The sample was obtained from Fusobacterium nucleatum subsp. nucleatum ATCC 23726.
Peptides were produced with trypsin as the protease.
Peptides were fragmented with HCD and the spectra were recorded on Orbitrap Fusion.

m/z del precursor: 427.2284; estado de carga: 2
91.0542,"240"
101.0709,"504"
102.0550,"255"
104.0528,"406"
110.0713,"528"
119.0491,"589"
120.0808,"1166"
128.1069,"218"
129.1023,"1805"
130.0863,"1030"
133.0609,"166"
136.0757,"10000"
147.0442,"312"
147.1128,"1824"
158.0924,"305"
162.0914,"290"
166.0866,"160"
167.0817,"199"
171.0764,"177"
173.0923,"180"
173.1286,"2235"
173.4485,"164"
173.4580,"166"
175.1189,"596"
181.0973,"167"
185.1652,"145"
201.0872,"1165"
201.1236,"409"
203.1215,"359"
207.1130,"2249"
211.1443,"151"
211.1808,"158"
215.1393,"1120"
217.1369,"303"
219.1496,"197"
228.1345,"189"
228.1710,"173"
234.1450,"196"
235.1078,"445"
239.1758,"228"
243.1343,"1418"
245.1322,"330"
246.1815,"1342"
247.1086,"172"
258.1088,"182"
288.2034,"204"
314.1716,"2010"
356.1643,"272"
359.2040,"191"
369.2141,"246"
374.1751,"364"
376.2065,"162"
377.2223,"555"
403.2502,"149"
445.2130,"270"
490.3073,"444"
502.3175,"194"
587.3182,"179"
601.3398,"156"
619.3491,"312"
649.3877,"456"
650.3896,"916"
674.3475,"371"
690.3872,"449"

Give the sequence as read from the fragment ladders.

The precursor at m/z 427.2284, charge 2+, has a neutral mass of 852.442 Da.

Take water plus a proton (19.018) as the start and read the y series from the C-terminus:
y1 147.1128: +128.0950 = K
y2 246.1815: +99.0687 = V
y3 377.2223: +131.0408 = M
y4 490.3073: +113.0850 = L/I
y5 619.3491: +129.0418 = E
y6 690.3872: +71.0381 = A
Delta (MH+ - last y): 163.06 = Y

Result: YAELMVK, 852.442 Da (calculated). Caveat: nothing in these steps tells L from I.

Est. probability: 99%
Explained peaks: 102.0550 [imm. E], 104.0528 [imm. M], 129.1023 [y1-H2O], 130.0863 [y1-NH3], 136.0757 [imm. Y], 147.1128 [y1], 173.0923 [internal AE-CO], 201.0872 [internal AE], 207.1130 [a2], 215.1393 [internal EL-CO], 217.1369 [internal LM-CO], 228.1710 [y2-H2O], 235.1078 [b2], 243.1343 [internal EL], 245.1322 [internal LM], 246.1815 [y2], 314.1716 [internal AEL], 356.1643 [internal ELM-H2O], 374.1751 [internal ELM], 377.2223 [y3], 445.2130 [internal AELM], 490.3073 [y4], 601.3398 [y5-H2O], 619.3491 [y5], 690.3872 [y6]